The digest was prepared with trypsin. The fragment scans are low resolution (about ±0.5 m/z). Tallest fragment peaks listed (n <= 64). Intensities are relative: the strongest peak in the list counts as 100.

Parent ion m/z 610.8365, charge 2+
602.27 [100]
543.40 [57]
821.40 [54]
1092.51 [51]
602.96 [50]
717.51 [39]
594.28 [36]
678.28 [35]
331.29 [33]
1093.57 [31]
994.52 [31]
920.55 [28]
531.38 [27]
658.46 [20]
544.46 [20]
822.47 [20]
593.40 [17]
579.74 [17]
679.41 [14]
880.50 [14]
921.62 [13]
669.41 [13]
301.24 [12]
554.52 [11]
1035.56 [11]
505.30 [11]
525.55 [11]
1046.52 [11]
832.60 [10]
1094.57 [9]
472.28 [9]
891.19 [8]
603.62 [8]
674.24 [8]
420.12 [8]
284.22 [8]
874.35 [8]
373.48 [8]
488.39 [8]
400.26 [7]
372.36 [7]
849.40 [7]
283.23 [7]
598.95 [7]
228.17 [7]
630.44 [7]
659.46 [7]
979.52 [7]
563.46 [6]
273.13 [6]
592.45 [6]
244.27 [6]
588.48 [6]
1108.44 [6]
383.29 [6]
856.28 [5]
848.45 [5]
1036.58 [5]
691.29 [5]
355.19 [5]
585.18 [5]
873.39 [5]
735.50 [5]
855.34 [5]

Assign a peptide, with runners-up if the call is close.
- KGDVYDAVVVR - 99%

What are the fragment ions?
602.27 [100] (p-H2O++)
543.40 [57] (y(5)+)
821.40 [54] (y(7)+)
1092.51 [51] (y(10)+)
602.96 [50] (?)
717.51 [39] (?)
594.28 [36] (?)
678.28 [35] (b(6)+)
331.29 [33] (?)
1093.57 [31] (y(10)+ isotope)
994.52 [31] (?)
920.55 [28] (y(8)+)
531.38 [27] (?)
658.46 [20] (y(6)+)
544.46 [20] (y(5)+ isotope)
822.47 [20] (y(7)+ isotope)
593.40 [17] (?)
579.74 [17] (?)
679.41 [14] (b(6)+ isotope)
880.50 [14] (?)
921.62 [13] (y(8)+ isotope)
669.41 [13] (?)
301.24 [12] (b(3)+)
554.52 [11] (?)
1035.56 [11] (y(9)+)
505.30 [11] (?)
525.55 [11] (?)
1046.52 [11] (b(10)+)
832.60 [10] (?)
1094.57 [9] (?)
472.28 [9] (y(4)+)
891.19 [8] (?)
603.62 [8] (?)
674.24 [8] (?)
420.12 [8] (?)
284.22 [8] (b(3)-NH3+)
874.35 [8] (?)
373.48 [8] (?)
488.39 [8] (?)
400.26 [7] (b(4)+)
372.36 [7] (a(4)+)
849.40 [7] (?)
283.23 [7] (b(3)-H2O+)
598.95 [7] (?)
228.17 [7] (?)
630.44 [7] (?)
659.46 [7] (y(6)+ isotope)
979.52 [7] (?)
563.46 [6] (?)
273.13 [6] (a(3)+)
592.45 [6] (?)
244.27 [6] (?)
588.48 [6] (?)
1108.44 [6] (?)
383.29 [6] (b(4)-NH3+)
856.28 [5] (?)
848.45 [5] (b(8)+)
1036.58 [5] (y(9)+ isotope)
691.29 [5] (?)
355.19 [5] (y(3)-H2O+)
585.18 [5] (?)
873.39 [5] (?)
735.50 [5] (?)
855.34 [5] (?)

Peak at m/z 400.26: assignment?
It is b(4)+ at m/z 400.26: the first 4 residues (KGDV), charge 1+.

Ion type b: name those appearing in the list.
b3, b4, b6, b8 and b10.

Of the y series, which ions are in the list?
y4, y5, y6, y7, y8, y9 and y10.

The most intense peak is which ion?
m/z 602.27, ion p-H2O++, the whole peptide after loss of water.